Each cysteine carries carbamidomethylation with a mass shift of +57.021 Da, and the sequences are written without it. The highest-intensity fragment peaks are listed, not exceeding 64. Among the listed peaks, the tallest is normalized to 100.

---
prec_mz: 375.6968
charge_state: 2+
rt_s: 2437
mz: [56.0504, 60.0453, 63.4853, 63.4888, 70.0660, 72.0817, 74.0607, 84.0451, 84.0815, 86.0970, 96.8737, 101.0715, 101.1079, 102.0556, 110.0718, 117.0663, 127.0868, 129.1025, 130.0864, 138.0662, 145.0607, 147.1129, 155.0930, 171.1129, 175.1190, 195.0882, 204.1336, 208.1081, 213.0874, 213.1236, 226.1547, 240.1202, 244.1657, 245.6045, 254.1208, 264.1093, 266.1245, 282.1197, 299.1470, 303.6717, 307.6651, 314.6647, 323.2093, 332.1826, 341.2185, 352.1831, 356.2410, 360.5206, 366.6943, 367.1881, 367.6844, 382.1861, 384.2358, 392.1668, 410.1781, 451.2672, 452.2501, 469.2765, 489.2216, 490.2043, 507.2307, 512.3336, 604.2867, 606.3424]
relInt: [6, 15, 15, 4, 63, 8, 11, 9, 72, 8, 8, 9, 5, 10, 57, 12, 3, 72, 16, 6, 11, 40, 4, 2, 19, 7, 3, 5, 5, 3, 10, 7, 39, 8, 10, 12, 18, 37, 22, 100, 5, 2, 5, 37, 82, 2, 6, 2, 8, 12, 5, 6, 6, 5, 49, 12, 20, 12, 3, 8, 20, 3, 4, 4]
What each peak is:
| m/z | ion |
|---|---|
| 147.1129 | y1 |
| 244.1657 | y2 |
| 341.2185 | y3 |
| 469.2765 | y4 |
| 303.6717 | y5²⁺ |
| 332.1826 | y6²⁺ |
| 145.0607 | b2 |
| 282.1197 | b3 |
| 410.1781 | b4 |
| 507.2307 | b5 |
| 254.1208 | b5²⁺ |
| 604.2867 | b6 |
| 129.1025 | y1-H2O |
| 130.0864 | y1-NH3 |
| 226.1547 | y2-H2O |
| 323.2093 | y3-H2O |
| 451.2672 | y4-H2O |
| 452.2501 | y4-NH3 |
| 264.1093 | b3-H2O |
| 392.1668 | b4-H2O |
| 489.2216 | b5-H2O |
| 490.2043 | b5-NH3 |
| 245.6045 | b5-NH3²⁺ |
| 60.0453 | a1 |
| 117.0663 | a2 |
| 382.1861 | a4 |
| 366.6943 | precursor-H2O²⁺ |
| 367.1881 | precursor-NH3²⁺ |
| 195.0882 | int GH |
| 266.1245 | int HQ |
| 70.0660 | immonium P |
| 84.0451 | immonium Q-NH3 |
| 84.0815 | immonium K-NH3 |
| 101.0715 | immonium Q |
| 101.1079 | immonium K |
| 110.0718 | immonium H |
ID: SGHQPPK [99%]
Modified residues: none | Theoretical neutral mass: 749.3820 Da | Backbone bonds with an ion: 6 of 6 | Specificity: one end was not made by the enzyme | Order taken from the database: none

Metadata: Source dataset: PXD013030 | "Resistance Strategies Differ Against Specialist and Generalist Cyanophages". enzyme=trypsin. For these measurements the instrument was Q Exactive and fragmentation was done by HCD.